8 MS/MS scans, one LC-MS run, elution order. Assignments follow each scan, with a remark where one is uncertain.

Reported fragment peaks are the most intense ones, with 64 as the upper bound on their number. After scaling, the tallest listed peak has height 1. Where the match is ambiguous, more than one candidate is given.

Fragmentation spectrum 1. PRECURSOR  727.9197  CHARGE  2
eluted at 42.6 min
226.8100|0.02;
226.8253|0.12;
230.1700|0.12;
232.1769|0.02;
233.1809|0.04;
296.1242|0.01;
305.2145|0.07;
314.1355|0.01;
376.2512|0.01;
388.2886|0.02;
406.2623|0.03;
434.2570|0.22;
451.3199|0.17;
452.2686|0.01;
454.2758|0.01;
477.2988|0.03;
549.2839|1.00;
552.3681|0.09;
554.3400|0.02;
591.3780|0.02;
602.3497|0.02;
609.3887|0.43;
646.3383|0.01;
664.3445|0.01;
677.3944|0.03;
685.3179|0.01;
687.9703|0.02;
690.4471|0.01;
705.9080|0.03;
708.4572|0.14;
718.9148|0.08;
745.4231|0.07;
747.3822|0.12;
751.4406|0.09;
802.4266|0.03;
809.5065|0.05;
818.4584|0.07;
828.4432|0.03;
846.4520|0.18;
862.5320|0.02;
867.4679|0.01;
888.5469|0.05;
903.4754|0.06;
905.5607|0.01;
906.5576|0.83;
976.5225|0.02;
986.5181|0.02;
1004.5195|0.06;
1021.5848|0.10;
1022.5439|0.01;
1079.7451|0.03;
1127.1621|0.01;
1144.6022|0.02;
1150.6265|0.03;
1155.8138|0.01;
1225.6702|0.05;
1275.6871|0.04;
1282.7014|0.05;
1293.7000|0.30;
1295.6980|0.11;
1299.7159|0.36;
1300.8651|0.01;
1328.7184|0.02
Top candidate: (tmtpro)-EDPTVGTK(tmtpro) - 99%
Molecular formula: C51[13C]14H109N11[15N]4O21
Measured neutral mass: 1453.825 Da
What each peak is:
y1: 451.3199
y2: 552.3681
y3: 609.3887
y4: 708.4572
y5: 809.5065
y6: 906.5576
y7: 1021.5848
b1: 434.2570
b2: 549.2839
b3: 646.3383
b4: 747.3822
b5: 846.4520
b6: 903.4754
b7: 1004.5195
y3-H2O: 591.3780
y4-H2O: 690.4471
y6-H2O: 888.5469
b5-H2O: 828.4432
b7-H2O: 986.5181
a1: 406.2623
a5: 818.4584
a7: 976.5225
parent-H2O(2+): 718.9148
int(DPT-H2O): 296.1242
int(DPT): 314.1355
intact tag: 305.2145

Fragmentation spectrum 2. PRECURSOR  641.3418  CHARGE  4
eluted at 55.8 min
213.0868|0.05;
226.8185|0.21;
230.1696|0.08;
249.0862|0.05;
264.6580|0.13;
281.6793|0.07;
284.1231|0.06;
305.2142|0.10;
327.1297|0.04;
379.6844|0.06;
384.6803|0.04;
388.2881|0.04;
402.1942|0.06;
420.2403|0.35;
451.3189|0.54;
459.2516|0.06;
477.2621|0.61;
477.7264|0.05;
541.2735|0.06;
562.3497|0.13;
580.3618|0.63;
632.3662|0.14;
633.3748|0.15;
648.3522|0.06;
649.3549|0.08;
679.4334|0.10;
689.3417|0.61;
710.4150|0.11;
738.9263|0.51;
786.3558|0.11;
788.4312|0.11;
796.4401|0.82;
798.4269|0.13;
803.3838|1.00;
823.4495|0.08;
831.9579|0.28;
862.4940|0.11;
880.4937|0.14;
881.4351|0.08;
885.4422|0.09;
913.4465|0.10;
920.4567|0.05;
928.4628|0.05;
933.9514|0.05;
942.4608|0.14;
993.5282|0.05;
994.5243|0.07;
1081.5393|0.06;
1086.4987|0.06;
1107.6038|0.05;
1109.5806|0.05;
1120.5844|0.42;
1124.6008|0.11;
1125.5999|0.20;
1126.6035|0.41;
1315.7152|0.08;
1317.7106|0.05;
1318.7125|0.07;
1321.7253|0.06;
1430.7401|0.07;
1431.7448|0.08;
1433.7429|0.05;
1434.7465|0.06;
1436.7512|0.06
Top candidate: (tmtpro)-DGPDNPAN(deam)GPRPLYNVEK(tmtpro) - 99%
Molecular formula: C100[13C]14H178N26[15N]4O36
Measured neutral mass: 2561.338 Da
What each peak is:
y1: 451.3189
y2: 580.3618
y3: 679.4334
y9(2+): 710.4150
y10(2+): 738.9263
y11(2+): 796.4401
y12(2+): 831.9579
b1: 420.2403
b2: 477.2621
b4: 689.3417
b5: 803.3838
b8: 1086.4987
b14(2+): 885.4422
b15(2+): 942.4608
y2-H2O: 562.3497
y2-H2O(2+): 281.6793
y12-NH3(2+): 823.4495
b2-H2O: 459.2516
b5-NH3: 786.3558
b15-NH3(2+): 933.9514
int(PD): 213.0868
int(PAN(deam)): 284.1231
int(PDN): 327.1297
intact tag: 305.2142

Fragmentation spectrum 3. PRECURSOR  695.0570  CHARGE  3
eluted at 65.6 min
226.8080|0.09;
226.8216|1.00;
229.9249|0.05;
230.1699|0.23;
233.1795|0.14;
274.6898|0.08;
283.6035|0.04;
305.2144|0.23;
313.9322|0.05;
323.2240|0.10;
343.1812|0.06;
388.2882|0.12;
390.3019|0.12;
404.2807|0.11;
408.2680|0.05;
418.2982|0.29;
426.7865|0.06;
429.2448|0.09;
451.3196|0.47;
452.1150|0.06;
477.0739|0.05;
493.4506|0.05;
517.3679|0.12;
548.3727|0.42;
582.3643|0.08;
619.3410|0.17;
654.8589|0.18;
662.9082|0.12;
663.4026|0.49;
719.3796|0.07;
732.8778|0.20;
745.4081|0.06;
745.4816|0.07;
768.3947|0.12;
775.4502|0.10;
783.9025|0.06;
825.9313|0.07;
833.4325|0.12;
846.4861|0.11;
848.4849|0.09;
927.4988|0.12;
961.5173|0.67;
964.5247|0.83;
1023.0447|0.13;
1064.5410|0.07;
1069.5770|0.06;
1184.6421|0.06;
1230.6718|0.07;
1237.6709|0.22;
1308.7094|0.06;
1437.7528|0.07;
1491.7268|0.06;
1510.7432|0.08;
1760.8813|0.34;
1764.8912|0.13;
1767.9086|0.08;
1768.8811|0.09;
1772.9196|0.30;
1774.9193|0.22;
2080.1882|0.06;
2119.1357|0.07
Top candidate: (tmtpro)-LVEEAPAVEAEAPK(tmtpro) with a sodium ion in place of a proton (+21.982 Da); the site is not settled - 90%
Measured neutral mass: 2082.149 Da
What each peak is:
y1: 451.3196
y2: 548.3727
y2(2+): 274.6898
y7: 1069.5770
y9: 1237.6709
y9(2+): 619.3410
y10: 1308.7094
y10(2+): 654.8589
y11: 1437.7528
y11(2+): 719.3796
y12(2+): 783.9025
y13(2+): 833.4325
b1: 418.2982
b2: 517.3679
b4: 775.4502
b5: 846.4861
a1: 390.3019
intact tag: 305.2144

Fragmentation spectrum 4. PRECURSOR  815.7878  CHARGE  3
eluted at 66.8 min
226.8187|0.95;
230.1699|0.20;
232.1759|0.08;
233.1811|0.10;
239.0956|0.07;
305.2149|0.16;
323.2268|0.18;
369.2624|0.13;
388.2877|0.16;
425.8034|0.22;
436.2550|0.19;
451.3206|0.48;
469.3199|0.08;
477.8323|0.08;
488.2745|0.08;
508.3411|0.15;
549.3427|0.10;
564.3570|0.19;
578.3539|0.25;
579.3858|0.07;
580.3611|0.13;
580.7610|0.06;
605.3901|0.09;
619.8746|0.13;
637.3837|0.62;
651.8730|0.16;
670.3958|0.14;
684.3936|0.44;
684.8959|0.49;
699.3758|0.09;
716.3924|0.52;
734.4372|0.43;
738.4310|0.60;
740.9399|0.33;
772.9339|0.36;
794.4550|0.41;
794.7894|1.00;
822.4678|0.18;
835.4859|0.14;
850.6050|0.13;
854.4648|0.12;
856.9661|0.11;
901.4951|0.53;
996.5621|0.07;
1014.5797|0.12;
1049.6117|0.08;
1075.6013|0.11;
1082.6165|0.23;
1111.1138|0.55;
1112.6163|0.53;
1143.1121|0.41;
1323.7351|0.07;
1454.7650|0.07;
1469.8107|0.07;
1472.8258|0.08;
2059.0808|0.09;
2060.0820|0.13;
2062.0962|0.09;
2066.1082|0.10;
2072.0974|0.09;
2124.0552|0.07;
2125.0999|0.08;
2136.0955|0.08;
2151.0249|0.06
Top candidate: (tmtpro)-K(tmtpro)ISW(diox)M(ox)EIYTGEK(tmtpro) - 90%
Molecular formula: C92[13C]21H180N18[15N]6O32S
Measured neutral mass: 2444.342 Da
What each peak is:
y1: 451.3206
y2: 580.3611
y3: 637.3837
y4: 738.4310
y5: 901.4951
y6: 1014.5797
b1(2+): 369.2624
b2: 850.6050
b2(2+): 425.8034
b3(2+): 469.3199
b4(2+): 578.3539
b5(2+): 651.8730
b6(2+): 716.3924
b7(2+): 772.9339
b8(2+): 854.4648
y6-H2O: 996.5621
parent-CH4SO(3+): 794.4550
intact tag: 305.2149
parent-CH4SO(3+) iso1: 794.7894

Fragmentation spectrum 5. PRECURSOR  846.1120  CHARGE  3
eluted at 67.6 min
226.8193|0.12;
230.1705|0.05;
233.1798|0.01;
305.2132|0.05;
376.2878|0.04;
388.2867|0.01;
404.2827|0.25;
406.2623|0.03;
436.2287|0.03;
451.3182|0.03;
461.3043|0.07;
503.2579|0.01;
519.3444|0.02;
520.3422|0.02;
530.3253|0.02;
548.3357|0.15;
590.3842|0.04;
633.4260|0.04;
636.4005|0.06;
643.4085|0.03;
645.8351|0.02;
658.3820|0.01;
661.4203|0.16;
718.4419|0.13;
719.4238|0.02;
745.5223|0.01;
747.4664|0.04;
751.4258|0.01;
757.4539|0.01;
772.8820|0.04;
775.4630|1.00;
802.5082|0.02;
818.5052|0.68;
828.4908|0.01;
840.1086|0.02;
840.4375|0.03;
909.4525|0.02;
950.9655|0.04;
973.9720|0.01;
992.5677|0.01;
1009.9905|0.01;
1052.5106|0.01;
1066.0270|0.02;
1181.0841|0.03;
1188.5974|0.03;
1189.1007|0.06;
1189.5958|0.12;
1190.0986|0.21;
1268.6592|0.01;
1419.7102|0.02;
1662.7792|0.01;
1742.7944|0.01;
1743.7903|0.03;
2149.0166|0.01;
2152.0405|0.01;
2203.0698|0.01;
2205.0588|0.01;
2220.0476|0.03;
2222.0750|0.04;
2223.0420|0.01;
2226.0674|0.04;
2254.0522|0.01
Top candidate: (tmtpro)-TLAEGQNVEFEIQDGQK(tmtpro) with a sodium ion in place of a proton (+21.982 Da); the site is not settled - 40%; alternatively anything else - 60%
Measured neutral mass: 2535.314 Da
What each peak is:
y1: 451.3182
y3: 636.4005
y4: 751.4258
y6: 992.5677
y8(2+): 645.8351
y9: 1419.7102
y13(2+): 909.4525
y14(2+): 973.9720
y16(2+): 1066.0270
b1: 406.2623
b2: 519.3444
b3: 590.3842
b4: 719.4238
parent-H2O(3+): 840.1086
parent-NH3(3+): 840.4375
parent(2+): 1268.6592
intact tag: 305.2132

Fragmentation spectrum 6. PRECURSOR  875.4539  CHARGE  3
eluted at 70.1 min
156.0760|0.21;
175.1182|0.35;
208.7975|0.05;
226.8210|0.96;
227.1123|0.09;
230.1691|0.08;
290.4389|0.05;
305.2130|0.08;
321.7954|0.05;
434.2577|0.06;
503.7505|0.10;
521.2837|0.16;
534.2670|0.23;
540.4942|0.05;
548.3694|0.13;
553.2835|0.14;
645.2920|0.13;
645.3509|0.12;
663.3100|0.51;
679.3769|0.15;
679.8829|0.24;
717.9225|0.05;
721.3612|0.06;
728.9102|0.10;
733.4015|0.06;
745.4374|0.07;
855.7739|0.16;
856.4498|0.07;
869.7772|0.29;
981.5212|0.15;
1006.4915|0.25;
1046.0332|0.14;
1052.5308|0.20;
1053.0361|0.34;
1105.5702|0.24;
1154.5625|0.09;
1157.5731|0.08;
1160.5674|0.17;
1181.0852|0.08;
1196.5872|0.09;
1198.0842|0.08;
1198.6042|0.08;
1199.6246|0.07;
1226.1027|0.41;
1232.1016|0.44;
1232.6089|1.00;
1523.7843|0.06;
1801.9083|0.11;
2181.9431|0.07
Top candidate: (tmtpro)-SEPIK(tmtpro)GDVLNYDEVMER with a sodium ion in place of a proton (+21.982 Da); the site is not settled - 40%; alternatively anything else - 60%
Measured neutral mass: 2623.340 Da
What each peak is:
y1: 175.1182
y4: 534.2670
y5: 663.3100
y15(2+): 1052.5308
b2: 521.2837
b7(2+): 679.3769
b8(2+): 728.9102
b12(2+): 981.5212
b13(2+): 1046.0332
y5-H2O: 645.2920
parent-NH3(3+): 869.7772
intact tag: 305.2130
b7(2+) iso1: 679.8829
y15(2+) iso1: 1053.0361

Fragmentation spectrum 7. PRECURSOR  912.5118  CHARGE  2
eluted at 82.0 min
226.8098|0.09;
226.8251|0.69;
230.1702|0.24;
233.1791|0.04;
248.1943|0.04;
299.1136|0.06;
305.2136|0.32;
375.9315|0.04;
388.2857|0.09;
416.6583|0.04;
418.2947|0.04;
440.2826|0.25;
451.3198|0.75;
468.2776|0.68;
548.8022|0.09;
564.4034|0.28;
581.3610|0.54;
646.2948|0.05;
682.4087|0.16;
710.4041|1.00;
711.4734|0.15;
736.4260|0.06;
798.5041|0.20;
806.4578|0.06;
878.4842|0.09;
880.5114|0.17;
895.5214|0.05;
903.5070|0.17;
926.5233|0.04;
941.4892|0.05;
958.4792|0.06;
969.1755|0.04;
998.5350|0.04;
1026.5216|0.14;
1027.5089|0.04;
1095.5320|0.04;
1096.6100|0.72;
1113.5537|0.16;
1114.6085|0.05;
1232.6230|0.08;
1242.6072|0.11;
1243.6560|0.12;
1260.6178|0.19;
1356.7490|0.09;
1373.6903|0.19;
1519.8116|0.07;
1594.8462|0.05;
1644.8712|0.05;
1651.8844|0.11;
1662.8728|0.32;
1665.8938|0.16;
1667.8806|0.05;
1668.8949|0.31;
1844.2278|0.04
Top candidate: (tmtpro)-YLEW(ox)NSFLK(tmtpro) - 75%; alternatively anything else - 25%
Measured neutral mass: 1823.009 Da
What each peak is:
y1: 451.3198
y2: 564.4034
y3: 711.4734
y4: 798.5041
y7: 1243.6560
y8: 1356.7490
b1: 468.2776
b2: 581.3610
b3: 710.4041
b5: 1026.5216
b6: 1113.5537
b7: 1260.6178
y5-NH3: 895.5214
y6-H2O: 1096.6100
b7-H2O: 1242.6072
a1: 440.2826
a3: 682.4087
a7: 1232.6230
parent-H2O(2+): 903.5070
intact tag: 305.2136

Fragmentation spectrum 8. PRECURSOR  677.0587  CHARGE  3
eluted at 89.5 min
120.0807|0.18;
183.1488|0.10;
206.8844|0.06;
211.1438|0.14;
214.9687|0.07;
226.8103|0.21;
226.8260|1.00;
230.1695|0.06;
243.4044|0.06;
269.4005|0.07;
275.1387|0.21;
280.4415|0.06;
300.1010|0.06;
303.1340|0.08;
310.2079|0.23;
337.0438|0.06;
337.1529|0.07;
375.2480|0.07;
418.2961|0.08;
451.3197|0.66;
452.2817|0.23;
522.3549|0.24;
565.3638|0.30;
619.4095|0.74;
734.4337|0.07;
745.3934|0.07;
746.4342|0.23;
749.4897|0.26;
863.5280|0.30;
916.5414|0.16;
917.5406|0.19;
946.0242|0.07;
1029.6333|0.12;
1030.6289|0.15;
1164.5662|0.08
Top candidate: (tmtpro)-FLLANLN(deam)GFDPAK(tmtpro) - 90%
Molecular formula: C83[13C]14H151N17[15N]4O25
Measured neutral mass: 2028.154 Da
What each peak is:
y1: 451.3197
y2: 522.3549
y3: 619.4095
y3(2+): 310.2079
y4: 734.4337
b1: 452.2817
b2: 565.3638
b4: 749.4897
b5: 863.5280
imm F: 120.0807

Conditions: The protease here was trypsin. Note that the instrument was Orbitrap Fusion Lumos.